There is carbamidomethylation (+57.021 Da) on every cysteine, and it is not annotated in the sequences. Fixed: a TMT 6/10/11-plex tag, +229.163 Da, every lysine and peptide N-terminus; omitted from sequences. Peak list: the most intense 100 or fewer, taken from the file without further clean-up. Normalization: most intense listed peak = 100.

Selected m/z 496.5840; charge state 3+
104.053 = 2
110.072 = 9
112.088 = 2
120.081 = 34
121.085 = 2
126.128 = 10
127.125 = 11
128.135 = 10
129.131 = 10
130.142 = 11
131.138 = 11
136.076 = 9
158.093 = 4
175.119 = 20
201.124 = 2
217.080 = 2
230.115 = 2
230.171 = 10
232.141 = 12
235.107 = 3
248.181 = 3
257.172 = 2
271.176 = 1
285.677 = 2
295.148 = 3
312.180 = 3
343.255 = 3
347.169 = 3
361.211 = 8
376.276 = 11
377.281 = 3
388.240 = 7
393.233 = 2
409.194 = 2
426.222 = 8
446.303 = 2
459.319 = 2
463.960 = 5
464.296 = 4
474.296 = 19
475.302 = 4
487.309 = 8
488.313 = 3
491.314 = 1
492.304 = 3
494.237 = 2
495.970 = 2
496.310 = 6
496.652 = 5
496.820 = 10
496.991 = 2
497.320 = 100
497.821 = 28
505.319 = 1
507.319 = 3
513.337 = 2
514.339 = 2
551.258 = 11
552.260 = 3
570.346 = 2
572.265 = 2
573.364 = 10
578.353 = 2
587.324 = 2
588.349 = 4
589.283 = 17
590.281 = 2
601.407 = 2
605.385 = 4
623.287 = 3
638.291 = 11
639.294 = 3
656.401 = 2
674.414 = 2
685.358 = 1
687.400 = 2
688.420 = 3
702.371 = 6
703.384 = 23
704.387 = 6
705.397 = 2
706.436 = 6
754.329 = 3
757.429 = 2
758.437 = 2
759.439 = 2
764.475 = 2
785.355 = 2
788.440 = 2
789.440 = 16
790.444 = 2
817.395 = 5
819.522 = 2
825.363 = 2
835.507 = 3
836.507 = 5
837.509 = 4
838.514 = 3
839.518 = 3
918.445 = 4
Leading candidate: GTVTDFSGFDGR
Posterior probability: 99%
Formula: C62[13C]4H99N16[15N]O22 | Calculated monoisotopic mass: 1486.7255 Da | Explained intensity: 37% | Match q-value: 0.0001 | Protein: Annexin A5 (Anxa5, P14668) | Location: 5-16 | Stretches of unproven order: G1-T2, T4-D5
Identified fragments:
120.081	imm. F
703.384	b5
175.119	y1
232.141	y2
130.142	reporter
551.258	y5
127.125	reporter
638.291	y6
131.138	reporter
128.135	reporter
230.171	cleaved tag
126.128	reporter
129.131	reporter
487.309	b3
388.240	b2
704.387	b5 M+1
158.093	y1-NH3
347.169	y3
639.294	y6 M+1
488.313	b3 M+1
552.260	y5 M+1
785.355	y7
121.085	imm. F M+1
494.237	y4
459.319	a3
112.088	imm. R-NH3
570.346	b4-H2O
705.397	b5 M+2

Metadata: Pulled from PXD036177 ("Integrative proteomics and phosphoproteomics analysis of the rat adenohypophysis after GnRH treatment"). Taxon: Rattus norvegicus. Recorded for this sample: material: adenohypophysis; multiplexed conditions: negative control and GnRH (gonadorelin) treated. The peptides come from proteins digested with trypsin. Acquisition details: instrument Q Exactive HF, fragmentation HCD.